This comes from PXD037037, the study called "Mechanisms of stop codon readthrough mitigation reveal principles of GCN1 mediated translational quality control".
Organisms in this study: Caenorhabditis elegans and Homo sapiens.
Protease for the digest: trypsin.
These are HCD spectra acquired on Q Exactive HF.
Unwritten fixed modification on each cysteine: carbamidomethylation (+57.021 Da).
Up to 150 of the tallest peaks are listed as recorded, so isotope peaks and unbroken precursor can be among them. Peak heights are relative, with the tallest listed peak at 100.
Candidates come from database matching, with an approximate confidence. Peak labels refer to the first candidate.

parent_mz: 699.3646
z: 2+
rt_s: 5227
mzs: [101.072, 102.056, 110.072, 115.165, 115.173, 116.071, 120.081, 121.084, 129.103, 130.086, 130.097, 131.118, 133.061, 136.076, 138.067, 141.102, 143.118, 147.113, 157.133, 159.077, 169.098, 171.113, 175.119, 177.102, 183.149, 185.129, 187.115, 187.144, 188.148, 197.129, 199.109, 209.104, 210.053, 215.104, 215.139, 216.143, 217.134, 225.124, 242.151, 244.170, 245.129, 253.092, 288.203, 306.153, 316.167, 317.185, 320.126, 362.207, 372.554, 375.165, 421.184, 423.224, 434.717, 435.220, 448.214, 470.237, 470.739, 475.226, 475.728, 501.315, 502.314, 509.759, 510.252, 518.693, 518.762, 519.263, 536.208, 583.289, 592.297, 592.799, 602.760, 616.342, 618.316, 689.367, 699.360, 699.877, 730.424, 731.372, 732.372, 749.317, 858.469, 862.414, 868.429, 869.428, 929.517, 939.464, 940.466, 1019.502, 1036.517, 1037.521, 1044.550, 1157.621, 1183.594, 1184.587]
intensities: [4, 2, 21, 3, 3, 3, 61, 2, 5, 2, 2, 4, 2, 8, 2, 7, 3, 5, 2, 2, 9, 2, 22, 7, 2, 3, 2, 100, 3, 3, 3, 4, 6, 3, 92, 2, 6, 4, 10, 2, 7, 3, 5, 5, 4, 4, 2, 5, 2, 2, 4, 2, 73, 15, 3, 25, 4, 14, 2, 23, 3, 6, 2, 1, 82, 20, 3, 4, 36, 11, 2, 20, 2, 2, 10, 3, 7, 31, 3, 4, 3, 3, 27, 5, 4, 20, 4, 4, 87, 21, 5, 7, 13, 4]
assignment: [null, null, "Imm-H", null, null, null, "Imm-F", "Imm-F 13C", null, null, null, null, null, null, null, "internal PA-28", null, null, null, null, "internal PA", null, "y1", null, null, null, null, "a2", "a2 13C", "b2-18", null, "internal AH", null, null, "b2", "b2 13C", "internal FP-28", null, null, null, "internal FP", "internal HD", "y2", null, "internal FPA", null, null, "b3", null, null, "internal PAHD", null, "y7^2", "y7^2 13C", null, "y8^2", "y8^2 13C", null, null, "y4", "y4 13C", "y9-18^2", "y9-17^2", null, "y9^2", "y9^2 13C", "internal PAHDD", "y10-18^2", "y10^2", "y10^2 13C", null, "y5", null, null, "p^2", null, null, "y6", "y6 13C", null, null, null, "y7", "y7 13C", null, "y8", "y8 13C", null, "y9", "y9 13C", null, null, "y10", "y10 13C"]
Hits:
* TLFPAHDDNVLR (99%)
Elemental formula: C62H96N18O19; Calculated mass: 1396.7099 Da; Error: +3.4 ppm; Bonds covered: 9 of 11; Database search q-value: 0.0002; Residues the ladder does not order: T1-L2, N9-V10